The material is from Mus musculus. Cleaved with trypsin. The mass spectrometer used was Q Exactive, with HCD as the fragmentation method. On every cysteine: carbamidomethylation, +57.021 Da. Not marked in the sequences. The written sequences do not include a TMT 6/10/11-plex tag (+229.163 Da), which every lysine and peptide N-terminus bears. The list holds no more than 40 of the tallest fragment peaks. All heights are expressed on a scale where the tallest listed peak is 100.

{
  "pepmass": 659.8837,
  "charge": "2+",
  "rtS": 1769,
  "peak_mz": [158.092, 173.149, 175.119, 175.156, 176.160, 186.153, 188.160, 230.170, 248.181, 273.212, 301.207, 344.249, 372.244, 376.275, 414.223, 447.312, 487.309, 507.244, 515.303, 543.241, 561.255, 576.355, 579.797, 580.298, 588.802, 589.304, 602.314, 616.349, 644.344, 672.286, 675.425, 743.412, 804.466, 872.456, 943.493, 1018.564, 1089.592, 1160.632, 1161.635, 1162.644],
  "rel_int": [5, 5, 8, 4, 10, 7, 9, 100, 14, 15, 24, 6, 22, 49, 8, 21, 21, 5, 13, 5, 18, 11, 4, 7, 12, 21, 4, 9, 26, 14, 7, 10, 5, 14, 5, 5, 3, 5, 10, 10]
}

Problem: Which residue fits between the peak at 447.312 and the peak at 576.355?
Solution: The gap comes to 129.043. The residue that fits is glutamate (E), residue mass 129.043.

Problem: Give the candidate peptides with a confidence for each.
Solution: AAE[Methyl]EVEAK
Confidence in the match: strong

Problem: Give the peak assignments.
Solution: 376.275 = y(1); 447.312 = y(2); 576.355 = y(3); 675.425 = y(4); 804.466 = y(5); 1018.564 = y(7); 301.207 = b(1); 372.244 = b(2); 515.303 = b(3); 644.344 = b(4); 743.412 = b(5); 872.456 = b(6); 943.493 = b(7); 273.212 = a(1); 344.249 = a(2); 487.309 = a(3); 616.349 = a(4); 230.170 = whole tag

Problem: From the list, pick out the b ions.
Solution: b1, b2, b3, b4, b5, b6 and b7.